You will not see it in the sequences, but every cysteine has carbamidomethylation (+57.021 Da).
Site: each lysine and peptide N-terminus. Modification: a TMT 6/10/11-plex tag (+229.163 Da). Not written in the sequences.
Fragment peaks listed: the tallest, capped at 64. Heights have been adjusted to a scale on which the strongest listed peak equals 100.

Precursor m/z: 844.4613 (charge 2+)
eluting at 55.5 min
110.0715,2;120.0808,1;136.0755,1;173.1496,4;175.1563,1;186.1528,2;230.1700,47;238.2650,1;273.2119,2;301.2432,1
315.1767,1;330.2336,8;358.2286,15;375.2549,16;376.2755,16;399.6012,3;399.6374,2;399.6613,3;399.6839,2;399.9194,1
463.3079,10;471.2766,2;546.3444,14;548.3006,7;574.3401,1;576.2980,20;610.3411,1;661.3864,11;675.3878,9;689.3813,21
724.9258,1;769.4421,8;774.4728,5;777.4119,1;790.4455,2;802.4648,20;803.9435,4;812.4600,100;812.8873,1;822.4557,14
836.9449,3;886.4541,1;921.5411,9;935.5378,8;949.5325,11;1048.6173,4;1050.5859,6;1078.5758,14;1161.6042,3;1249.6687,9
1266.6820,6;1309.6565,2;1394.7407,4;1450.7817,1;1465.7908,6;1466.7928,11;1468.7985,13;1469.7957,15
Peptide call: QW(diox)LLFEM(ox)SK 0.90
PTMs: dioxidation on W2 and oxidation on M7; Monoisotopic mass: 1686.9057 Da; Matched intensity: 73%; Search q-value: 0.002; Organism: Rattus norvegicus; Residues whose order the peaks leave open: none
Peak labels: y1 +K = 376.2755, y2 +S = 463.3079, y3 +M(ox) = 610.3411, y5 +FE = 886.4541, b1 +Q = 358.2286, b2 +W(diox) = 576.2980, b3 +L = 689.3813, b4 +L = 802.4648, b5 +F = 949.5325, b6 +E = 1078.5758, y3-CH4SO = 546.3444, y4-CH4SO = 675.3878, y5-CH4SO = 822.4557, y6-CH4SO = 935.5378, y7-CH4SO = 1048.6173, a1 = 330.2336, a2 = 548.3006, a3 = 661.3864, a4 = 774.4728, a5 = 921.5411, a6 = 1050.5859, p-CH4SO++ = 812.4600, imm. F = 120.0808, cleaved tag = 230.1700

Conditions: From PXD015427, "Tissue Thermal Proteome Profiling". The biological material was derived from Rattus norvegicus. Digestion: trypsin. Run on Q Exactive, fragmented with HCD.